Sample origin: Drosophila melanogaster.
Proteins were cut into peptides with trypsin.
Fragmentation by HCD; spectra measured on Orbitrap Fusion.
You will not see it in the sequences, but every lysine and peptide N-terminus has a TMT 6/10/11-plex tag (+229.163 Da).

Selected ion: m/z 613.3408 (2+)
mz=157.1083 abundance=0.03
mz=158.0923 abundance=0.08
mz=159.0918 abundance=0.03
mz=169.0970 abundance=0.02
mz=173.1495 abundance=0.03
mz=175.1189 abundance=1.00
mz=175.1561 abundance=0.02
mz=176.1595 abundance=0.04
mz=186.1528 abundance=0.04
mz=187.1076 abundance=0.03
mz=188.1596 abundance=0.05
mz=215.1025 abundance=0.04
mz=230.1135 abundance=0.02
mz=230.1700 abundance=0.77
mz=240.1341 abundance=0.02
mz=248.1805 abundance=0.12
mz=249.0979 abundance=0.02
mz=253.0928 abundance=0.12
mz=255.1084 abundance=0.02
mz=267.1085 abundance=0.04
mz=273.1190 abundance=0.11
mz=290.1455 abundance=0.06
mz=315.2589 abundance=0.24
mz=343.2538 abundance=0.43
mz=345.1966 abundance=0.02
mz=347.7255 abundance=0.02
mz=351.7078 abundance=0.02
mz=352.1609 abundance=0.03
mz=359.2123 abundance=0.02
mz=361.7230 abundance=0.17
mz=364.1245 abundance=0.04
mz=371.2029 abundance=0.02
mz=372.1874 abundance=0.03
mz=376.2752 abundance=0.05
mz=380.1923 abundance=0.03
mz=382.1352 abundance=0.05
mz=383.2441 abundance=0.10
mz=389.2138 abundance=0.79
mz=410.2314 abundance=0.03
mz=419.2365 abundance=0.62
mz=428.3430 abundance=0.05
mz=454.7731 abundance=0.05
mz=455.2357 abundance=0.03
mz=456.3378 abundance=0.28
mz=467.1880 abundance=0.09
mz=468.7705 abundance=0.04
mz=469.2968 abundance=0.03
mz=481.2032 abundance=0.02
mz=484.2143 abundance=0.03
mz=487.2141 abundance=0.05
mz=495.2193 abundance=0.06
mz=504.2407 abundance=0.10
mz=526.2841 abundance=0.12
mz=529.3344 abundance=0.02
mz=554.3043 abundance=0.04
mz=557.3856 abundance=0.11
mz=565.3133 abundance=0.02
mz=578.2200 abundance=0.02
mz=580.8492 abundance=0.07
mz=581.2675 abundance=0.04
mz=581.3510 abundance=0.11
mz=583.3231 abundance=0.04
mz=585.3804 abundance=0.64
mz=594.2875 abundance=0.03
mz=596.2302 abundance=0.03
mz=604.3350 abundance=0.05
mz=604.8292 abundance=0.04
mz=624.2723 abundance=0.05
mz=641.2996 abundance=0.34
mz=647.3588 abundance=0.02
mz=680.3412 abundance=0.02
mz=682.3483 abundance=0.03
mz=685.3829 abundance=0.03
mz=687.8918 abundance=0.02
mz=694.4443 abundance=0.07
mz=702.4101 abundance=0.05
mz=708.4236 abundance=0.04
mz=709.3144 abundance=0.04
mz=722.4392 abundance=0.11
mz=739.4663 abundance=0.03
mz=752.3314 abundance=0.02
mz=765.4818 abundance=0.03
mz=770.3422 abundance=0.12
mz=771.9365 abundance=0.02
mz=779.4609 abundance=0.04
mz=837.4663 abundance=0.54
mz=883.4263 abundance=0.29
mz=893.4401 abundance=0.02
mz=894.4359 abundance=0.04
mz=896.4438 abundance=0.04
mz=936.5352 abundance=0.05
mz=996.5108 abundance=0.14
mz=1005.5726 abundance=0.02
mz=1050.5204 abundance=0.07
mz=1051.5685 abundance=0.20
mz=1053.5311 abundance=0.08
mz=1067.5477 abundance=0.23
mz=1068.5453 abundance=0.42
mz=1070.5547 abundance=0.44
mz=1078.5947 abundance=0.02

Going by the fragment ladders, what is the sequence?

The precursor is at m/z 613.3408, its charge is 2+, and its neutral mass is 1224.667 Da.

Here is the y series, read from the C-terminus and starting from water plus a proton (19.018):
y1 175.1189: +156.1011 = R
y2 290.1455: +115.0266 = D
y3 389.2138: +99.0683 = V
y4 504.2407: +115.0269 = D
y5 641.2996: +137.0589 = H
y6 770.3422: +129.0426 = E
y7 883.4263: +113.0841 = L/I
From the end of the y ladder to the whole peptide (MH+): 342.25 = L/I with the terminal +229.16

In the b series, reading runs from the N-terminus and begins at a proton (1.007):
b1 343.2538: +342.2465 = L/I with the terminal +229.16
b2 456.3378: +113.0840 = L/I
b3 585.3804: +129.0426 = E
b4 722.4392: +137.0588 = H
b5 837.4663: +115.0271 = D
b6 936.5352: +99.0689 = V
b7 1051.5685: +115.0333 = D
Beyond the last b ion, up to the whole peptide (MH+, less water): 156.10 = R

Sequence matched: LLEHDVDR (theoretical mass 1224.667 Da). Note that the steps do not separate L from I.

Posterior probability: 99%
What each peak is:
y1-H2O+ 157.1083
y1-NH3+ 158.0923
y1+ 175.1189
internal-DV-CO 187.1076
internal-DV 215.1025
cleaved tag 230.1700
internal-EH-H2O 249.0979
internal-HD 253.0928
internal-EH 267.1085
y2-NH3+ 273.1190
y2+ 290.1455
a1+ 315.2589
b1+ 343.2538
internal-HDV 352.1609
b4++ 361.7230
internal-EHD-H2O 364.1245
y3-H2O+ 371.2029
y3-NH3+ 372.1874
internal-LEH 380.1923
internal-EHD 382.1352
y3+ 389.2138
b5-H2O++ 410.2314
b5++ 419.2365
a2+ 428.3430
b2+ 456.3378
internal-HDVD 467.1880
b6++ 468.7705
internal-EHDV 481.2032
y4-NH3+ 487.2141
internal-LEHD 495.2193
y4+ 504.2407
b7++ 526.2841
a3+ 557.3856
b3+ 585.3804
precursor-H2O++ 604.3350
precursor-NH3++ 604.8292
y5-NH3+ 624.2723
y5+ 641.2996
a4+ 694.4443
b4+ 722.4392
y6-H2O+ 752.3314
y6+ 770.3422
b5+ 837.4663
y7+ 883.4263
b6+ 936.5352
b7+ 1051.5685